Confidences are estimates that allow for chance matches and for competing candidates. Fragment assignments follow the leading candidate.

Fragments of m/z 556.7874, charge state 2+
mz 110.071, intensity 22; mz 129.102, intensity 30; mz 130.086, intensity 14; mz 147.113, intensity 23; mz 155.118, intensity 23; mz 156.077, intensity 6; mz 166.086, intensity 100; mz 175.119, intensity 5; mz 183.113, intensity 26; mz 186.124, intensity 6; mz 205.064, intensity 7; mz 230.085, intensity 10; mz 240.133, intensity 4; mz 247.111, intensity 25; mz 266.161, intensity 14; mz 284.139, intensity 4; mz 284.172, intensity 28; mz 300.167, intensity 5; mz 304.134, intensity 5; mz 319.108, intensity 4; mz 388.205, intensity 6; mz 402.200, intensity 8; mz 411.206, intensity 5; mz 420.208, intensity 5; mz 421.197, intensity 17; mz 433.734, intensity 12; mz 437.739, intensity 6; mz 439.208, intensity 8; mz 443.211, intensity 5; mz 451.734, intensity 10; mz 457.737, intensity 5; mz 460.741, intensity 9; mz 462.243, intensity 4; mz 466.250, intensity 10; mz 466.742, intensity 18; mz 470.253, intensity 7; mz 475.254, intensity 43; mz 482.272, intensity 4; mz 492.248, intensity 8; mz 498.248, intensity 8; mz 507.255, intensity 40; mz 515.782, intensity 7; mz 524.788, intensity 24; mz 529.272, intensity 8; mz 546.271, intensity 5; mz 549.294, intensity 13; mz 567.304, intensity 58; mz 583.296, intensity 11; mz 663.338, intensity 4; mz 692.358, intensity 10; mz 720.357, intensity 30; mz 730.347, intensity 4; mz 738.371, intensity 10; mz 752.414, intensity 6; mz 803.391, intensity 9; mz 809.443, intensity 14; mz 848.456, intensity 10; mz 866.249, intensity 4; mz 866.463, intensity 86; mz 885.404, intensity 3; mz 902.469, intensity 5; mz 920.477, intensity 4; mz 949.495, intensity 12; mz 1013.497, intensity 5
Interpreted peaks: 866.463 y8+; 567.304 y4+; 475.254 y9-CH4SO++; 507.255 y9++; 129.102 y1-H2O+; 284.172 y2+; 183.113 b2-CH4SO+; 247.111 b2+; 524.788 precursor-CH4SO++; 147.113 y1+; 110.071 H immonium; 421.197 int(PWH); 130.086 y1-NH3+; 266.161 y2-H2O+; 809.443 y7+; 549.294 y4-H2O+; 433.734 y8++; 949.495 y9-CH4SO+; 470.253 y3+; 752.414 y6+; 1013.497 y9+; 902.469 b9-CH4SO+; 304.134 b3+; 546.271 b6+; 300.167 int(GGGK); 482.272 b6-CH4SO+; 240.133 b3-CH4SO+; 319.108 int(M(+15.99)GGG)
Leading candidate: VM(+15.99)GGGKPWHK
ID confidence: 0.99
Modifications: oxidation on M2
Intensity explained: 59%
Cleavages seen: 8 of 9
From protein: Cysteine and glycine-rich protein 3 (Csrp3, P50462)
Protein's organism: Mus musculus
Order not shown by the fragments: G5-K6

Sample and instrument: Sample source (organism): Mus musculus. The protein sample was treated with trypsin for digestion. The instrument was Orbitrap Exploris 480, and the fragmentation method was HCD.